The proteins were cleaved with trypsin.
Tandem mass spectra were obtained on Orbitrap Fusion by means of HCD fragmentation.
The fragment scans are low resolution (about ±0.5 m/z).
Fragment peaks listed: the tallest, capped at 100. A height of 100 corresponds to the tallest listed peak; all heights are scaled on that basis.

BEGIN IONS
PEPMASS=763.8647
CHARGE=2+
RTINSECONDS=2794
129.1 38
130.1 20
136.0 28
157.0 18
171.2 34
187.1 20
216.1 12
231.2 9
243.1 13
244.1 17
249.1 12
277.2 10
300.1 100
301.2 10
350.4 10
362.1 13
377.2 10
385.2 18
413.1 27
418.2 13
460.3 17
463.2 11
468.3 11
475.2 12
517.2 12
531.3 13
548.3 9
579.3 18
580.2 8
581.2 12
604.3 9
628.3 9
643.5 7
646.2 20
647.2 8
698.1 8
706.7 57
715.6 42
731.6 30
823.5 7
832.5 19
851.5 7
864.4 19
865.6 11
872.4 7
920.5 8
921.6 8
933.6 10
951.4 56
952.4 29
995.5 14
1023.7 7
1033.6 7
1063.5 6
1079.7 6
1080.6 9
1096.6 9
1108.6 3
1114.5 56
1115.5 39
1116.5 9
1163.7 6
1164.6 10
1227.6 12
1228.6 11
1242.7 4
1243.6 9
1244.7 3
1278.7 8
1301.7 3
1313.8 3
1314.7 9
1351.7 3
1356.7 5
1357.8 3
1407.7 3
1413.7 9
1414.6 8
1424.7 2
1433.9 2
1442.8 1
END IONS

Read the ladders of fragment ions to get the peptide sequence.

The neutral mass of the precursor (m/z 763.8647, 2+) is 1525.715 Da.

From a start of water plus a proton (19.018), the y ions read from the C-terminal end:
y2 249.1: +230.1 = a mass that would fit D + D, or E + T, or M + V
y3 377.2: +128.1 = K/Q
y5 579.3: +202.1 = a mass that would fit A + M, or C + V, or D + S, or T + T
y? 864.4: +285.1 = a mass that would fit E + R, or V + W
y? 951.4: +87.0 = S
y? 1114.5: +163.1 = Y
y? 1227.6: +113.1 = L/I
y? 1356.7: +129.1 = E
y? 1413.7: +57.0 = G
From the last y ion up to MH+: 113.0 = L/I

Here is the b series, read from the N-terminus and starting from a proton (1.007):
b2 171.2: +170.2 = a mass that would fit A + V, or G + L/I
b3 300.1: +128.9 = E
b4 413.1: +113.0 = L/I
b? 1278.7: +865.6 = unidentified residues
b? 1407.7: +129.0 = E
Remaining mass between the last b ion and MH+ - H2O: 101.0 = T

Putting the steps together: LGELYS{285.1}{202.1}(K/Q)ET. This is not a full sequence. Leu and Ile weigh the same, so both are written L.

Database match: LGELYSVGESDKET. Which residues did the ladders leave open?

285.1 Da is VGE, whose residues add up to 285.132.
202.1 Da is SD, whose residues add up to 202.059.
Its calculated mass is 1525.715 Da, and the precursor gives 1525.715.

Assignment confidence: 99%
Ions assigned: 249.1: y2, 377.2: y3, 579.3: y5, 864.4: y8, 951.4: y9, 1114.5: y10, 1227.6: y11, 1356.7: y12, 1413.7: y13, 171.2: b2, 300.1: b3, 413.1: b4, 1278.7: b12, 1407.7: b13, 231.2: y2-H2O, 475.2: y4-NH3, 385.2: a4, 548.3: a5, 920.5: a9, 136.0: immonium Y, 580.2: y5 isotope, 865.6: y8 isotope, 952.4: y9 isotope, 1115.5: y10 isotope, 1228.6: y11 isotope, 1357.8: y12 isotope, 1414.6: y13 isotope